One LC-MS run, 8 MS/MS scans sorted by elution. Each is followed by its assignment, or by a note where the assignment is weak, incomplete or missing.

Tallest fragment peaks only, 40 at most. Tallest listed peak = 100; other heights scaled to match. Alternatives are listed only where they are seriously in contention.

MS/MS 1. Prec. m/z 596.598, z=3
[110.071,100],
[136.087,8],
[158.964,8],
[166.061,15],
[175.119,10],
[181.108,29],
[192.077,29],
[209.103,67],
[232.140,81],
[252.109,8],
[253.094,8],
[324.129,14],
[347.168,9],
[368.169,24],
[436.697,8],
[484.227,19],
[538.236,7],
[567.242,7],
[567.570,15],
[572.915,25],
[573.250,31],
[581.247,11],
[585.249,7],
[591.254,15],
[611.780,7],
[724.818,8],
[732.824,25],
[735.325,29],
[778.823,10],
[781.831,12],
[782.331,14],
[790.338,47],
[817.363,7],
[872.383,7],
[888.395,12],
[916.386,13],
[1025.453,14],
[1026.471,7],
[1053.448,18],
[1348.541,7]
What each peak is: none made
Call: no reliable match

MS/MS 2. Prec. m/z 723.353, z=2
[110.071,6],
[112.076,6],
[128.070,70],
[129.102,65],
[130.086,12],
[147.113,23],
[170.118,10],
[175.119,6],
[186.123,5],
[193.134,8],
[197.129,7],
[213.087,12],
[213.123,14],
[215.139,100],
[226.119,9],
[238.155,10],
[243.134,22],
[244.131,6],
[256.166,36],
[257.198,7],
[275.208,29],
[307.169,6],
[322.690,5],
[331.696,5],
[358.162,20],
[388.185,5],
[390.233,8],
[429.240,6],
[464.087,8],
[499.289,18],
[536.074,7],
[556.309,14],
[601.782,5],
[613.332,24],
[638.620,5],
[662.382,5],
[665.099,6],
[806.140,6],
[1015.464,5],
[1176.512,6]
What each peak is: y1 +R = 175.12, y10 = 1176.51, b9 = 1015.46
Call: LRAETEQ[Deamidated]GEQQR (confidence 0.40)

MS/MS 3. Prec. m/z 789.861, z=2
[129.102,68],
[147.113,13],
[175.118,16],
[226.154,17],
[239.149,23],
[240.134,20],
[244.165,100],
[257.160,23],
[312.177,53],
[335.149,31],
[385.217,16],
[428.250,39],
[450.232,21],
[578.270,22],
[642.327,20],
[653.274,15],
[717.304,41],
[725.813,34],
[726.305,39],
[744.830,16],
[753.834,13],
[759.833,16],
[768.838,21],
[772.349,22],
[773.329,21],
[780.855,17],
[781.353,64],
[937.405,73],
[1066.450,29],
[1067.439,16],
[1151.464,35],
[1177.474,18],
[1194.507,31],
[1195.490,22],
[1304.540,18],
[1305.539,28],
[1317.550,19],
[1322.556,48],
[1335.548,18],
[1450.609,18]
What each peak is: y1 +K = 147.11, y2 +P = 244.17, y4 +PS = 428.25, y8 = 937.41, y9 +E = 1066.45, y10 +Q = 1194.51, y11 +Q = 1322.56, y12 +Q = 1450.61, y12^2 = 725.81, b2 +KQ = 257.16, b3 +Q = 385.22, b5 +QE = 642.33, b9 = 1151.46, b11 +PS = 1335.55, y1-H2O = 129.10, y2-H2O = 226.15, y10-NH3 = 1177.47, y11-H2O = 1304.54, y11-NH3 = 1305.54, y11-NH3^2 = 653.27, y12-NH3^2 = 717.30, b2-H2O = 239.15, b2-NH3 = 240.13, b11-H2O = 1317.55, precursor-H2O^2 = 780.86, precursor-NH3^2 = 781.35
Call: KQQQEPTC[Carbamidomethyl]EPSPK + a sodium ion in place of a proton (+21.982 Da) (site open) (confidence 0.90)

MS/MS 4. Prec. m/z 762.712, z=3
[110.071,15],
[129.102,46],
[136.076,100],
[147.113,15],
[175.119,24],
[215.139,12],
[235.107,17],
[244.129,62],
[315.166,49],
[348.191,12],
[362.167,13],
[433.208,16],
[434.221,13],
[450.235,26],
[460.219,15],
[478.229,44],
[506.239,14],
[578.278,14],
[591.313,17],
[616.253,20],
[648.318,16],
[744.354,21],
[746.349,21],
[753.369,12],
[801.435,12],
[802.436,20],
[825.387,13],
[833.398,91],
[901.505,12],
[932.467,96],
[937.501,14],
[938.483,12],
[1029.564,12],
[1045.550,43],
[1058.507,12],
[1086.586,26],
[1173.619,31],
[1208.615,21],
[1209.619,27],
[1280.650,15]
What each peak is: y1 +K = 147.11, y8 = 937.50, b10 = 1058.51, y1-H2O = 129.10, imm Y = 136.08
Call: KQ[Deamidated]TIENSQGAYQEAFDISKK (confidence 0.25); KQTIEN[Deamidated]SQGAYQEAFDISKK (confidence 0.15); KQTIENSQ[Deamidated]GAYQEAFDISKK (confidence 0.15)
The peaks do not settle the modification site.

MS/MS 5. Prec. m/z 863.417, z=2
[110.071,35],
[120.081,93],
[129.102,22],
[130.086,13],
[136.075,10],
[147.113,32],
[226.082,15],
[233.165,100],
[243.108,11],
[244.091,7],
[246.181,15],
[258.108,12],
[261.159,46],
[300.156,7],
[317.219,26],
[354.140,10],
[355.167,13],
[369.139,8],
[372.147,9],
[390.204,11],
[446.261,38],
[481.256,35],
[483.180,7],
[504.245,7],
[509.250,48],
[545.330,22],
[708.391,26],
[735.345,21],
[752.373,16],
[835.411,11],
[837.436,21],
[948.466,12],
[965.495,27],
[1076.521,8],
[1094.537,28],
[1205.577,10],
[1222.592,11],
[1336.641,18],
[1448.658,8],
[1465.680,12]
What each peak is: y1 +K = 147.11, y2 +V = 246.18, y3 +A = 317.22, y4 +Q[Deamidated] = 446.26, y5 +V = 545.33, y6 +Y = 708.39, y7 +E = 837.44, y8 +Q = 965.50, y9 +E = 1094.54, y10 +Q = 1222.59, y11 +N = 1336.64, y12 +E = 1465.68, b2 +FL = 261.16, b3 +E = 390.20, b4 +N = 504.25, y1-H2O = 129.10, y1-NH3 = 130.09, y8-NH3 = 948.47, y9-H2O = 1076.52, y10-NH3 = 1205.58, y12-NH3 = 1448.66, a2 = 233.17, int. EN-H2O = 226.08, int. NQ = 243.11, int. EN = 244.09, int. QE = 258.11, int. VQ[Deamidated]A = 300.16, imm F = 120.08, imm Y = 136.08
Call: FLENQEQEYVQ[Deamidated]AVK (confidence 0.99)
Modifications: deamidation on Q11 | Residues whose order the peaks leave open: F1-L2

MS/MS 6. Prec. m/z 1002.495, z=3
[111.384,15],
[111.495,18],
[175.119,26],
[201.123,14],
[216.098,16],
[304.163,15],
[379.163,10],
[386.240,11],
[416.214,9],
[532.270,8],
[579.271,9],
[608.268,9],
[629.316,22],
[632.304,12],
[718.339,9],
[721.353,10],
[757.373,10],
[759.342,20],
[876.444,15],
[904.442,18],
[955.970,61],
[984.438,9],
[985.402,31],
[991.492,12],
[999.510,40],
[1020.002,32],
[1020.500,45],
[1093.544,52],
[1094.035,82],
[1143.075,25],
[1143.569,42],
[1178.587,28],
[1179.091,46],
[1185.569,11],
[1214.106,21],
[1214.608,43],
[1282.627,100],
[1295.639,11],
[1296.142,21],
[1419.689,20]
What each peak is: y1 +R = 175.12, y2 +E = 304.16, y4 +VE = 532.27, y6 +GE = 718.34, y9 +PAL = 999.51, y11 +GE = 1185.57, y12 +P = 1282.63, y13 +H = 1419.69, y18^2 = 955.97, y19^2 +A = 991.49, y20^2 +G = 1020.00, y21^2 +F = 1093.54, y22^2 +V = 1143.08, y23^2 +A = 1178.59, y24^2 +A = 1214.11, y25^2 +Y = 1295.64, b2 +LS = 201.12, b4 +SQ = 416.21, b5 +Y = 579.27, b7 +AA = 721.35, b6-H2O = 632.30, int. SQ = 216.10, int. SQY = 379.16, int. P[Oxidation]GHALH = 629.32, y20^2+i = 1020.50, y22^2+i = 1143.57, y23^2+i = 1179.09, y24^2+i = 1214.61, y25^2+i = 1296.14
Call: LSSQYAAVFGAP[Oxidation]GHALHPGEPALGEVEER (confidence 0.75)

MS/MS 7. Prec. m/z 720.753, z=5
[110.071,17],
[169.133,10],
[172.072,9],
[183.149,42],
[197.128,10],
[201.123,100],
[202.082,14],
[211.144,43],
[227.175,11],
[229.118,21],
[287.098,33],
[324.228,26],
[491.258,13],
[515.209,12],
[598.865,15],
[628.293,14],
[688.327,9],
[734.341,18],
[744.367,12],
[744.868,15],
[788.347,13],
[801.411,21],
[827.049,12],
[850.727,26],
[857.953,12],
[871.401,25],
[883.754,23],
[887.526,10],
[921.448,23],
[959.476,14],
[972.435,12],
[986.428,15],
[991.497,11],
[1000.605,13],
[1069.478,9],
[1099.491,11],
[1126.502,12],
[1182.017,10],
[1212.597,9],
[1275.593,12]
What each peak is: none made
Call: unassigned

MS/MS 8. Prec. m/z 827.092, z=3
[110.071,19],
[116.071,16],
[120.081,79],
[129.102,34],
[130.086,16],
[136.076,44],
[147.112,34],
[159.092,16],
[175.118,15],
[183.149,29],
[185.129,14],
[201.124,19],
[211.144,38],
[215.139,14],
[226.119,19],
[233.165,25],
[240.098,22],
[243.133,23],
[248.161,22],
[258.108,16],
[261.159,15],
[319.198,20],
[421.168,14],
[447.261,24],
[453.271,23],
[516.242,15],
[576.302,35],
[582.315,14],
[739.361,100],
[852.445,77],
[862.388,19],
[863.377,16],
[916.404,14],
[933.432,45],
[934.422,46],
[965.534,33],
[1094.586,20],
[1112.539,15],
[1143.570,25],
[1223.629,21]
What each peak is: y1 +K = 147.11, y2 +T = 248.16, y3 +A = 319.20, y4 +Q = 447.26, y5 +E = 576.30, y6 +Y = 739.36, y7 +I = 852.45, y8 +L = 965.53, y9 +Q[Deamidated] = 1094.59, y10 +E = 1223.63, b2 +IF = 261.16, b8 = 862.39, b9 +A = 933.43, b11 +PL = 1143.57, y1-H2O = 129.10, y1-NH3 = 130.09, y2-NH3^2 = 116.07, b5-H2O = 516.24, b9-NH3 = 916.40, a2 = 233.17, int. PL-CO = 183.15, int. PL = 211.14, int. IE-CO = 215.14, int. EQ-H2O = 240.10, int. IE = 243.13, int. EQ = 258.11, int. PLIE = 453.27, int. PLIEQ[Deamidated] = 582.32, imm F = 120.08, imm Y = 136.08
Call: IFGESEQAAPLIEQ[Deamidated]LIYEQATK (confidence 0.98)
Modifications: deamidation on Q14 | Residues whose order the peaks leave open: I1-F2, G3-A8, P10-L11

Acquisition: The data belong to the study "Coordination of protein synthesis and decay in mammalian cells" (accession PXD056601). In terms of species, the sample is from Mus musculus. The study asks how changes in global protein synthesis rates alter protein degradation and dilution rates in mammalian cells. It combines live-cell imaging and modelling with label-free proteomics of mouse fibroblasts (NIH/3T3) and mouse embryonic stem cells (CGR8) treated with cycloheximide or DMSO vehicle. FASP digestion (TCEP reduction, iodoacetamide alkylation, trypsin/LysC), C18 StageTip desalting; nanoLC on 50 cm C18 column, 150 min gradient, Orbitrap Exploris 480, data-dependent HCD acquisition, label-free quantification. Digestion: trypsin. For these measurements the instrument was Orbitrap Exploris 480 and fragmentation was done by HCD.